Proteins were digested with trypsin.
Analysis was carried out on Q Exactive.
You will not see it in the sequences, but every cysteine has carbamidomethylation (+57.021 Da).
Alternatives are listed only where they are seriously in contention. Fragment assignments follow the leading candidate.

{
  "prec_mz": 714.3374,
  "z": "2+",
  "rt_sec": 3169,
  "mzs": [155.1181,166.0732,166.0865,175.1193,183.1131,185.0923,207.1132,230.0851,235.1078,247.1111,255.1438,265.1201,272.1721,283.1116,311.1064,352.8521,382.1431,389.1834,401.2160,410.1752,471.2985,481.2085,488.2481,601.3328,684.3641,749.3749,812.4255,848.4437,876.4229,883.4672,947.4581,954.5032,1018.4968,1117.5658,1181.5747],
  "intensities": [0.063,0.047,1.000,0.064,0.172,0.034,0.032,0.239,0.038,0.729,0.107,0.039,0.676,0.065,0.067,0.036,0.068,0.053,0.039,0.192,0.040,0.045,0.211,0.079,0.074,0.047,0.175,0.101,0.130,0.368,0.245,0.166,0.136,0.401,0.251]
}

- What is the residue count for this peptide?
  Peptide length = 12 residues.

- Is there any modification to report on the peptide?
  Yes, namely oxidation on M2 and oxidation on M7.

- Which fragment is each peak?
  175.1193,y1
183.1131,b2-CH4SO
207.1132,internal-YA-CO
235.1078,internal-YA
247.1111,b2
255.1438,y2-NH3
272.1721,y2
283.1116,internal-M[Oxidation]Y-CO
311.1064,internal-M[Oxidation]Y
382.1431,internal-M[Oxidation]YA
410.1752,b3
481.2085,b4
488.2481,b5-CH4SO
812.4255,y7-CH4SO
876.4229,y7
883.4672,y8-CH4SO
947.4581,y8
954.5032,y9-CH4SO
1018.4968,y9
1117.5658,y10-CH4SO
1181.5747,y10

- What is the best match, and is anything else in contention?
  {"VM[Oxidation]YAAEM[Oxidation]LSQPR": "99%"}

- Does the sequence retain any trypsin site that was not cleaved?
  Zero missed sites.